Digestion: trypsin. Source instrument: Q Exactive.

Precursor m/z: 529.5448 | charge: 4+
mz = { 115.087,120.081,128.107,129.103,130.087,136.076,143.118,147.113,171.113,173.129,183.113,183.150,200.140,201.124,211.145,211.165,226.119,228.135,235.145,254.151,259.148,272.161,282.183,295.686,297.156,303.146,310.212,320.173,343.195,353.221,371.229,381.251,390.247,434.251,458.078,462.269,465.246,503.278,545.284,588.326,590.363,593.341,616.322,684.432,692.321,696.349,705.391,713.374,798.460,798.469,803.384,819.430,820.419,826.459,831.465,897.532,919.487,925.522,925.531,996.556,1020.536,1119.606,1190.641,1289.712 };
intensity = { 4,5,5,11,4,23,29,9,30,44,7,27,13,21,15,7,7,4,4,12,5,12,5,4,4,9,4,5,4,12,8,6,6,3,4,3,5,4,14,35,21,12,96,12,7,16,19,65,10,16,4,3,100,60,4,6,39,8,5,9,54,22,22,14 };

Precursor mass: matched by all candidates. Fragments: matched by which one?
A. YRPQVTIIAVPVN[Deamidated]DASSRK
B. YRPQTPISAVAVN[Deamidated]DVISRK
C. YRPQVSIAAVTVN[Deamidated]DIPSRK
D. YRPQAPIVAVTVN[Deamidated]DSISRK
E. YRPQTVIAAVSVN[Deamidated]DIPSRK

D, namely YRPQAPIVAVTVN[Deamidated]DSISRK.

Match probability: 99%
Matched peaks:
- y1-H2O, 129.103
- y1-NH3, 130.087
- Imm-Y, 136.076
- internal-VA-CO, 143.118
- y1, 147.113
- internal-VA, 171.113
- internal-VT-CO, 173.129
- internal-VT-H2O, 183.113
- internal-PI-CO, 183.150
- internal-VT, 201.124
- internal-PI, 211.145
- internal-PQ, 226.119
- internal-AVT-H2O, 254.151
- internal-AVT, 272.161
- internal-API, 282.183
- y5^2, 295.686
- internal-PQA, 297.156
- b2-NH3, 303.146
- internal-PIV, 310.212
- b2, 320.173
- internal-VAVT, 371.229
- internal-APIV, 381.251
- y3, 390.247
- b4, 545.284
- a5, 588.326
- y5, 590.363
- b5, 616.322
- b6-NH3, 696.349
- y6, 705.391
- b6, 713.374
- a7, 798.460
- y7-NH3, 803.384
- y7, 820.419
- b7, 826.459
- a8, 897.532
- y8, 919.487
- b8, 925.522
- b9, 996.556
- y9, 1020.536
- y10, 1119.606
- y11, 1190.641
- y12, 1289.712